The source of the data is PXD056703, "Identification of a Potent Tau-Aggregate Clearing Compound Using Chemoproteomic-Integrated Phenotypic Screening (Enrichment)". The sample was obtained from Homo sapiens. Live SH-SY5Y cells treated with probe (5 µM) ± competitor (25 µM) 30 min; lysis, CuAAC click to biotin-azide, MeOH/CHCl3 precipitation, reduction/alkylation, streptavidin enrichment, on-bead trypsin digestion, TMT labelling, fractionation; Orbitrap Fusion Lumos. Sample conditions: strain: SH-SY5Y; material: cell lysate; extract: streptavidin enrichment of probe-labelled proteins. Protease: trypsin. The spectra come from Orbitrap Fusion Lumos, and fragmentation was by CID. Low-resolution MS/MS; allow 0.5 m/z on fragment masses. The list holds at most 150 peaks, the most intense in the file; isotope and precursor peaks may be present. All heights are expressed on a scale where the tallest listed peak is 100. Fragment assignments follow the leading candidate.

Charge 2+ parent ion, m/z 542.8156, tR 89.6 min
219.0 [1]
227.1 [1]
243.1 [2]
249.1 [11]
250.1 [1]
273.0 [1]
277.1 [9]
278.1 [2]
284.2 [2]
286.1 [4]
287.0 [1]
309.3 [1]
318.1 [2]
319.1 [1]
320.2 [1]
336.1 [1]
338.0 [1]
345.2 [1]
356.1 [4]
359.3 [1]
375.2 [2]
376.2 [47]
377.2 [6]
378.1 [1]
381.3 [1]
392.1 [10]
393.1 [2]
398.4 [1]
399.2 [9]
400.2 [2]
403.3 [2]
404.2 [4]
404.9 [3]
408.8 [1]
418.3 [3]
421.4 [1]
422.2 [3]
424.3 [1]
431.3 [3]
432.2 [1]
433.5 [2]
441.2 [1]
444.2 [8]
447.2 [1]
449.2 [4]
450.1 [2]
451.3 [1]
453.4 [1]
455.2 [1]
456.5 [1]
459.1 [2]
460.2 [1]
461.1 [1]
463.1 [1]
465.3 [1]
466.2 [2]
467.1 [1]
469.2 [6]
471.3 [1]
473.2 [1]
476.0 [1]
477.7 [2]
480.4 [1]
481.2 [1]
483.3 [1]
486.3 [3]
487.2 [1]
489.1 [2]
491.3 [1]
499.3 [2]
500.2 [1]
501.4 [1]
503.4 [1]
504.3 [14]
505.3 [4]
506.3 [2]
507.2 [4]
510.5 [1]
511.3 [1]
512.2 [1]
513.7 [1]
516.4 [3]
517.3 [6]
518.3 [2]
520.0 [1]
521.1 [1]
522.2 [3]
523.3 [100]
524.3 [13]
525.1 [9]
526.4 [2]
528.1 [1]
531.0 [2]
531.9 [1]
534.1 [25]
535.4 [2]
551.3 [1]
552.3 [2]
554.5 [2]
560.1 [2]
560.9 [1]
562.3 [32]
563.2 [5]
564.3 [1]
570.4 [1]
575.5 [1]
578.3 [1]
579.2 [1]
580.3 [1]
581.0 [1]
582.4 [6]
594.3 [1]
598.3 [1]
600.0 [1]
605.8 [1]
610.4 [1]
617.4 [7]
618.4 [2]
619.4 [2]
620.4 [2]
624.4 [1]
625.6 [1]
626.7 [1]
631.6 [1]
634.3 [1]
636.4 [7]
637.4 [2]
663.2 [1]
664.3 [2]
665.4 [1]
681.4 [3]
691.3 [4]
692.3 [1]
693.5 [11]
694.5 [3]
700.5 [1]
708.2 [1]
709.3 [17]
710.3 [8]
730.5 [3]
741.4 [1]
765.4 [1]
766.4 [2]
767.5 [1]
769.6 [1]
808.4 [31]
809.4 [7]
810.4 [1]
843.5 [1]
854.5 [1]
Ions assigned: 249.1 [a_2]; 277.1 [b_2]; 376.2 [y_1]; 377.2 [y_1 iso1]; 392.1 [b_3]; 393.1 [b_3 iso1]; 449.2 [b_4]; 450.1 [b_4 iso1]; 486.3 [y_6^2]; 523.3 [y_2]; 524.3 [y_2 iso1]; 534.1 [prec-18^2]; 562.3 [b_5]; 563.2 [b_5 iso1]; 636.4 [y_3]; 637.4 [y_3 iso1]; 681.4 [a_6]; 691.3 [b_6-18]; 692.3 [b_6-18 iso1]; 693.5 [y_4]; 694.5 [y_4 iso1]; 709.3 [b_6]; 710.3 [b_6 iso1]; 808.4 [y_5]; 809.4 [y_5 iso1]
Best hit: LYDGLFK[TMT6plex] (confidence 0.99)
Mods: a TMT 6/10/11-plex tag on K7
Calculated monoisotopic mass: 1083.6167 Da
Explained intensity: 61%
Source protein: DNA damage-binding protein 1 (DDB1, Q16531)
Observed mass: 1083.617 Da
Stretches of unproven order: none